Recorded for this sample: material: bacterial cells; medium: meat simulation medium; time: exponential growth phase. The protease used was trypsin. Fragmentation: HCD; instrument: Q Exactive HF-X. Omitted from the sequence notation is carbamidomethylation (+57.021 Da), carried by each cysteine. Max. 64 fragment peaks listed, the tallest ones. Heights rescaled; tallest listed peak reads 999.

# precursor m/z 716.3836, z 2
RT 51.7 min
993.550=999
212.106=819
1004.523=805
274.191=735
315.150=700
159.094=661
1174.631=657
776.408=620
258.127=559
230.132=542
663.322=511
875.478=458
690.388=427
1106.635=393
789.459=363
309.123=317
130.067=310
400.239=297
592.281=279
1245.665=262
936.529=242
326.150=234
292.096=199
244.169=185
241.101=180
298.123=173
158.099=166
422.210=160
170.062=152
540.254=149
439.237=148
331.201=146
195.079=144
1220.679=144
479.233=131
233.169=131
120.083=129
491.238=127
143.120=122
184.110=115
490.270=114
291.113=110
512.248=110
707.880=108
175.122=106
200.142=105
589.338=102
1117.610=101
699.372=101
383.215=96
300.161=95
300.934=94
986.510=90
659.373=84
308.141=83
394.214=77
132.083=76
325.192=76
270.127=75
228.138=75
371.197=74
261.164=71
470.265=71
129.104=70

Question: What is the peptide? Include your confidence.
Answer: WAGIEVIATCSPK
Confidence: 0.90

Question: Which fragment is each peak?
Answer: 129.104 y1-H2O; 159.094 imm. W; 230.132 a2; 244.169 y2; 258.127 b2; 300.161 internal-GIE; 315.150 b3; 331.201 y3; 371.197 internal-AGIE; 491.238 y4; 592.281 y5; 663.322 y6; 776.408 y7; 875.478 y8; 986.510 y9-H2O; 1004.523 y9; 1117.610 y10; 1174.631 y11; 1245.665 y12
Likely interfering peptide: NPNLGFVTVTDVR [z=2] - 175.122 y1; 212.106 b2; 274.191 y2; 326.150 b3; 439.237 b4; 490.270 y4; 589.338 y5; 690.388 y6; 789.459 y7; 936.529 y8; 993.550 y9; 1106.635 y10; 1220.679 y11